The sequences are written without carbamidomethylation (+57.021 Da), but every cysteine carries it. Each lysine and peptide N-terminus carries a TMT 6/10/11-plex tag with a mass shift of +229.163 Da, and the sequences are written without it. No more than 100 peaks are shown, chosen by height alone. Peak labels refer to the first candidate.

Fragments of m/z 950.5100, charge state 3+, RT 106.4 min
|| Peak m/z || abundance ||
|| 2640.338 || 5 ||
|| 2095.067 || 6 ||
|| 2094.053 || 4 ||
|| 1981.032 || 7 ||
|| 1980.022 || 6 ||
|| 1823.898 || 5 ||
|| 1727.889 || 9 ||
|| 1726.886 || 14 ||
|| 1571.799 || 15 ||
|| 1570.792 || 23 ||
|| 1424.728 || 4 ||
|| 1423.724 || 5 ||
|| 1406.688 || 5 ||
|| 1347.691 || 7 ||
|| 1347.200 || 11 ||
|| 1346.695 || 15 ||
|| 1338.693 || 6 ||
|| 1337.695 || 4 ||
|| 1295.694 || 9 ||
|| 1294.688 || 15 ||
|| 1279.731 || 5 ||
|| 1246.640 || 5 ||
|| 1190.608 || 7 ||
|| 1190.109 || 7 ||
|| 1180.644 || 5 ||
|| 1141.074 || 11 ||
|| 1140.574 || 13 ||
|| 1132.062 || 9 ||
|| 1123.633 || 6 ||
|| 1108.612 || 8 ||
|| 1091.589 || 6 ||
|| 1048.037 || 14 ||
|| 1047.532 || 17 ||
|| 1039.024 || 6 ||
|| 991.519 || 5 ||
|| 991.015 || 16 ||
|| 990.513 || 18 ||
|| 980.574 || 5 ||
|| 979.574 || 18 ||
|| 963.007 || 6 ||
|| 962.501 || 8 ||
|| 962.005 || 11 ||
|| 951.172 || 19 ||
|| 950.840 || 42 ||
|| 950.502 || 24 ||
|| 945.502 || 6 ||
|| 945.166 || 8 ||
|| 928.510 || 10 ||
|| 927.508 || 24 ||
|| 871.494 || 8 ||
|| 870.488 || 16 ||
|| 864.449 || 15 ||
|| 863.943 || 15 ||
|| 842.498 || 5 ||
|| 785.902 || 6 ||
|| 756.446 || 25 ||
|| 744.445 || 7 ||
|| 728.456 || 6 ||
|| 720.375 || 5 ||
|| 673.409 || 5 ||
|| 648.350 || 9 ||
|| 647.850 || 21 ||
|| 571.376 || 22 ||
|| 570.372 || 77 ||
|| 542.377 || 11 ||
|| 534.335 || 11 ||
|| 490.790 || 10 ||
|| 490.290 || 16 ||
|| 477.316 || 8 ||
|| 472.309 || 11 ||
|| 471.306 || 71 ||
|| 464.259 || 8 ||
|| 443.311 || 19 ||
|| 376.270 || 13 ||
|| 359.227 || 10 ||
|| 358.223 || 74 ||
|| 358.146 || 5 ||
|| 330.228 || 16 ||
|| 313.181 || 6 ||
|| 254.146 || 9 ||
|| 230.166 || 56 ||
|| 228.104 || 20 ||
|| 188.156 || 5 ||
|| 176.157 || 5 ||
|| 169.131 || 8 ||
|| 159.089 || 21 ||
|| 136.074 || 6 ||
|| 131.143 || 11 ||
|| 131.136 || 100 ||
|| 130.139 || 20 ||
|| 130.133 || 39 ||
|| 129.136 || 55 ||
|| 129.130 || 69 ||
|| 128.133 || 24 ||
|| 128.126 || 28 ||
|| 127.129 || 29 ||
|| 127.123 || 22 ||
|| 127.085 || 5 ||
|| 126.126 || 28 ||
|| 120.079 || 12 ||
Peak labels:
376.27 → y1 +K
477.32 → y2 +T
534.34 → y3 +G
979.57 → y7
490.29 → y7 2+
1108.61 → y8 +E
1294.69 → y9 +W
647.85 → y9 2+
1423.72 → y10 +E
1570.79 → y11 +F
785.90 → y11 2+
1726.89 → y13 +GV
863.94 → y13 2+
962.01 → y15 2+ +PV
1980.02 → y16 +G
990.51 → y16 2+
2094.05 → y17 +N
1047.53 → y17 2+
1140.57 → y18 2+ +W
1190.11 → y19 2+ +V
1246.64 → y20 2+ +I
358.22 → b1 +Q
471.31 → b2 +I
570.37 → b3 +V
756.45 → b4 +W
870.49 → b5 +N
927.51 → b6 +G
1123.63 → b8 +PV
1180.64 → b9 +G
673.41 → y4-NH3
744.45 → y5-NH3
1091.59 → y8-NH3
1039.02 → y17-NH3 2+
1132.06 → y18-NH3 2+
330.23 → a1
443.31 → a2
542.38 → a3
728.46 → a4
842.50 → a5
950.50 → p 3+
254.15 → int(GPV)
358.15 → int(WNG)
120.08 → immonium F
159.09 → immonium W
230.17 → tag ion
126.13 → reporter ion
127.12 → reporter ion
127.13 → reporter ion
128.13 → reporter ion
128.13 → reporter ion
129.13 → reporter ion
129.14 → reporter ion
130.13 → reporter ion
130.14 → reporter ion
131.14 → reporter ion
131.14 → reporter ion
359.23 → b1 isotope
472.31 → b2 isotope
490.79 → y7 2+ isotope
571.38 → b3 isotope
648.35 → y9 2+ isotope
864.45 → y13 2+ isotope
871.49 → b5 isotope
928.51 → b6 isotope
950.84 → p 3+ isotope
951.17 → p 3+ 2nd isotope
962.50 → y15 2+ isotope
963.01 → y15 2+ 2nd isotope
980.57 → y7 isotope
991.02 → y16 2+ isotope
991.52 → y16 2+ 2nd isotope
1048.04 → y17 2+ isotope
1141.07 → y18 2+ isotope
1190.61 → y19 2+ isotope
1295.69 → y9 isotope
1424.73 → y10 isotope
1571.80 → y11 isotope
1727.89 → y13 isotope
1981.03 → y16 isotope
2095.07 → y17 isotope
Match: QIVWNGPVGVFEWEAFARGTK [secure]
Formula: C129[13C]8H203N31[15N]2O33 | Monoisotopic mass: 2848.5430 Da | Precursor error: -12.2 ppm | Matched intensity: 91% | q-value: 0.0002 | Protein: Phosphoglycerate kinase 1 (Pgk1, P09411) | Protein positions: 333-353 | Organism: Mus musculus | Observed mass: 2848.508 Da | Order not shown by the fragments: P7-V8, A15-R18

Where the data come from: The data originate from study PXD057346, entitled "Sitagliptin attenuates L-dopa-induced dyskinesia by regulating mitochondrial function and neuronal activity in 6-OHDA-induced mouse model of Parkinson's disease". Biological source: Mus musculus. Digestion protease: trypsin. Recorded with HCD fragmentation (instrument: Orbitrap Exploris 240).